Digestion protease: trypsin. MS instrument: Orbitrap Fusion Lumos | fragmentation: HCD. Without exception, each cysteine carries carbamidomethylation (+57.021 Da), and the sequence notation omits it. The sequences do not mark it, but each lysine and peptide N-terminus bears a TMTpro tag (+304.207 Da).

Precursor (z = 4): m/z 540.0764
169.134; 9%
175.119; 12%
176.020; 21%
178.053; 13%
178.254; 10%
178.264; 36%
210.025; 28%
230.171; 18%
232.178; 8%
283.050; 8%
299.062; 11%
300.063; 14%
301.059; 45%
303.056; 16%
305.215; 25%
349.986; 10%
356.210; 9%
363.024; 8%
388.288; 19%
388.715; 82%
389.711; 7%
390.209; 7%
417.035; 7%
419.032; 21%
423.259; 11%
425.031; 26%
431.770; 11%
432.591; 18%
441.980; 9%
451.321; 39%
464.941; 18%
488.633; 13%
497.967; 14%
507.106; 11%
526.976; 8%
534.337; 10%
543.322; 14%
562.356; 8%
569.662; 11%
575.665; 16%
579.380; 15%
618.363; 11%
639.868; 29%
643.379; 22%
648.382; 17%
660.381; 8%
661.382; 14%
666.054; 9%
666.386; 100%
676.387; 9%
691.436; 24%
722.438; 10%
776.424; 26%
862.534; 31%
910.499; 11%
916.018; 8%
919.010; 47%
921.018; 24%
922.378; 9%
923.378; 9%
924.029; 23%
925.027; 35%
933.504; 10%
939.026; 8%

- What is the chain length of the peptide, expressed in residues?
  Peptide length = 11 residues.

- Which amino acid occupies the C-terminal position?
  Lysine [K].

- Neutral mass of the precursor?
  2156.276 Da [(m/z − 1.00728) × 4].

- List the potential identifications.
  1. READSKPVSQK - 0.99

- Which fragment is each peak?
  388.715 is b4^2, 451.321 is y1, 862.534 is y5, 639.868 is b6-NH3^2, 776.424 is b4, 305.215 is cleaved tag, 691.436 is y7^2, 432.591 is b6^3, 464.941 is b7^3, 648.382 is b6^2, 579.380 is y2, 497.967 is b8^3, 569.662 is b10^3, 423.259 is y5-NH3^2, 431.770 is y5^2, 526.976 is b9^3

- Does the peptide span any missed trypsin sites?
  Yes, 1; the enzyme did not cut after R1.